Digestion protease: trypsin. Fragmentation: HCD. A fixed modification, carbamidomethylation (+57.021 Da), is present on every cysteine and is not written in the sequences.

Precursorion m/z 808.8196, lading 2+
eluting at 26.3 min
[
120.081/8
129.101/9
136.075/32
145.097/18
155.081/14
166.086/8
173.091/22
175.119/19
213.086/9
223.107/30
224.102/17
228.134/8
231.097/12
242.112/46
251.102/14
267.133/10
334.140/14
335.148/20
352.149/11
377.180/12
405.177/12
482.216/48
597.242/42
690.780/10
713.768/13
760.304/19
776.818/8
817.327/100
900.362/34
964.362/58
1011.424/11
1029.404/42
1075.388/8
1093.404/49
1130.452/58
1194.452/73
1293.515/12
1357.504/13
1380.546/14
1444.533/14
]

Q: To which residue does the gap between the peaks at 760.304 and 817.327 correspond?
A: The match is glycine (G): gap 57.023, residue mass 57.021.

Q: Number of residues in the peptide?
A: 13 residues.

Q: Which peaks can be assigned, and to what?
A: 175.12 = y(1) +R, 335.15 = y(2) +C, 482.22 = y(3) +F, 597.24 = y(4) +D, 760.30 = y(5) +Y, 817.33 = y(6) +G, 964.36 = y(7) +M[+15.9949], 1093.40 = y(8) +E, 1194.45 = y(9) +T, 1357.50 = y(10) +Y, 1444.53 = y(11) +S, 173.09 = b(2) +AT, 900.36 = y(7)-CH4SO, 1029.40 = y(8)-CH4SO, 1075.39 = y(8)-H2O, 1130.45 = y(9)-CH4SO, 1293.52 = y(10)-CH4SO, 1380.55 = y(11)-CH4SO, 713.77 = y(11)-H2O++, 155.08 = b(2)-H2O, 242.11 = b(3)-H2O, 405.18 = b(4)-H2O, 145.10 = a(2), 776.82 = precursor-CH4SO++, 213.09 = TE-H2O internal, 223.11 = SY-CO internal, 231.10 = TE internal, 251.10 = SY internal, 334.14 = TSY-H2O internal, 352.15 = TSY internal, 120.08 = immonium F, 136.08 = immonium Y

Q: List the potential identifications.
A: ATSYTEM[+15.9949]GYDFCR, probability 99%

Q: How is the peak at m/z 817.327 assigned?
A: The peak at m/z 817.327 comes from y(6), that is, the last 6 residues (GYDFCR), charge 1+.

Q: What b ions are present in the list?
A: b2.